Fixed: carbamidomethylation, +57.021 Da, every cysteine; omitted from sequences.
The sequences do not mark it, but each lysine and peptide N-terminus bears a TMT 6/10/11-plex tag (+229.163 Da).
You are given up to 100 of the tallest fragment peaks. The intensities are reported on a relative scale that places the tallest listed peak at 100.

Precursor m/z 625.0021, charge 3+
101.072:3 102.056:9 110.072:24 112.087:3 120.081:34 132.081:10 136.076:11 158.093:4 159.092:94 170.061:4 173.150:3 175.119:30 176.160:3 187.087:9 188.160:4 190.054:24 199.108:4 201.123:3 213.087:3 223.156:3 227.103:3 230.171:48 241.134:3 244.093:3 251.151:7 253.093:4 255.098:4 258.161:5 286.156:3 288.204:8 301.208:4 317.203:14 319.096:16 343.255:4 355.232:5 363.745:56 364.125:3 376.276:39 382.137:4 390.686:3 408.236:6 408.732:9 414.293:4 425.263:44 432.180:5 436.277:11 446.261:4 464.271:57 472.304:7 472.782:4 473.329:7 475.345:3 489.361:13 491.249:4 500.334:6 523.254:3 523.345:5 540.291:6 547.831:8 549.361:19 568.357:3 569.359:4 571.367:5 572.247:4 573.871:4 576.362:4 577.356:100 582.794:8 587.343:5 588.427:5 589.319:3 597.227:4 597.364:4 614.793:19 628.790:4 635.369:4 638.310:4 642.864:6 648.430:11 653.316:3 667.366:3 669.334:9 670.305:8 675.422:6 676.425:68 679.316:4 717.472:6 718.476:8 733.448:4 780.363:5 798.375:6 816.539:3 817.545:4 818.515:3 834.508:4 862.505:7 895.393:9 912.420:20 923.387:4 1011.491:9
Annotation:
175.119,y(1)
288.204,y(2)
425.263,y(3)
540.291,y(4)
669.334,y(5)
798.375,y(6)
912.420,y(7)
1011.491,y(8)
317.203,b(1)
464.271,b(2)
577.356,b(3)
676.425,b(4)
862.505,b(5)
158.093,y(1)-NH3
408.236,y(3)-NH3
780.363,y(6)-H2O
390.686,y(6)-H2O 2+
895.393,y(7)-NH3
446.261,b(2)-H2O
436.277,a(2)
549.361,a(3)
648.430,a(4)
834.508,a(5)
223.156,int HL-CO
244.093,int NE
251.151,int HL
253.093,int DH
258.161,int VW-CO
286.156,int VW
364.125,int EDH-H2O
382.137,int EDH
102.056,immonium E
110.072,immonium H
112.087,immonium R-NH3
120.081,immonium F
159.092,immonium W
230.171,tag ion
Plausible peptides:
  SFLVWVNEEDHLR	99%
Molecular formula: C83[13C]4H130N21[15N]O24 | Monoisotopic mass: 1871.9733 Da | Mass error: +6.0 ppm | From protein: Creatine kinase M-type (Ckm, P07310) | Position in protein: 224-236 | Precursor neutral mass: 1871.984 Da

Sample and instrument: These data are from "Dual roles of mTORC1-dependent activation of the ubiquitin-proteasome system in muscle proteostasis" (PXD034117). organism=Mus musculus. Sample details: material: skeletal muscle. The proteins had been digested by trypsin. Data acquired on Q Exactive HF.